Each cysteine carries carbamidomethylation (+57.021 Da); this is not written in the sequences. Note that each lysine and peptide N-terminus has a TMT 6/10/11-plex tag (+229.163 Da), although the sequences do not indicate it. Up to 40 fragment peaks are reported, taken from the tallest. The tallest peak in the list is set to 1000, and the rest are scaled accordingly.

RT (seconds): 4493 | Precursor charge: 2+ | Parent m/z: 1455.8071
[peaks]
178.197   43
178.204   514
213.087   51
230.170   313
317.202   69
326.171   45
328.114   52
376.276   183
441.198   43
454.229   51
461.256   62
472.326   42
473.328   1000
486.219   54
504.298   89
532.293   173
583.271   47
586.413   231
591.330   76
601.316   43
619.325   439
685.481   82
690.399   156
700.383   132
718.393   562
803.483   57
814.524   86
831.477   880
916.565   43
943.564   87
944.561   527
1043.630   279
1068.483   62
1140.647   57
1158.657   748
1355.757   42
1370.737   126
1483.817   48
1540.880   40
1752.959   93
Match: SSGASVLIVDPDLQENLEEVLPK
Assignment confidence: 0.99
Competing matches: none
Monoisotopic mass: 2909.6003 Da
Mass error: -0.2 ppm
Bonds covered: 17 of 22
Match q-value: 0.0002
Protein match: Long-chain fatty acid transport protein 5 (Slc27a5, Q4LDG0)
Organism: Mus musculus
Measured neutral mass: 2909.600 Da
Marked peaks: int(DP) = 213.087, whole tag = 230.170, b1 = 317.202, int(PDL) = 326.171, int(DPD) = 328.114, y1 = 376.276, int(DPDL) = 441.198, int(PDLQ) = 454.229, b3 = 461.256, y2 = 473.328, int(DLQE) = 486.219, a4 = 504.298, b4 = 532.293, int(PDLQE) = 583.271, y3 = 586.413, a5 = 591.330, b5-H2O = 601.316, b5 = 619.325, y4 = 685.481, a6 = 690.399, b6-H2O = 700.383, b6 = 718.393, a7 = 803.483, y5 = 814.524, b7 = 831.477, a8 = 916.565, y6 = 943.564, b8 = 944.561, b9 = 1043.630, b10-H2O = 1140.647, b10 = 1158.657, b12 = 1370.737, b13 = 1483.817, y11 = 1540.880, y13 = 1752.959

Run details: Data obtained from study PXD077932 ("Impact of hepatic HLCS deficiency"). The sample comes from Mus musculus. Sample details: run type: fraction series; material: liver; genotype: Hlcs floxed; time: 24 h fasted; tmt mix: eGFP-injected control and iCre-injected Hlcs liver knockout; fraction: 13. Protease: trypsin. Acquisition details: instrument Orbitrap Fusion Lumos, fragmentation HCD.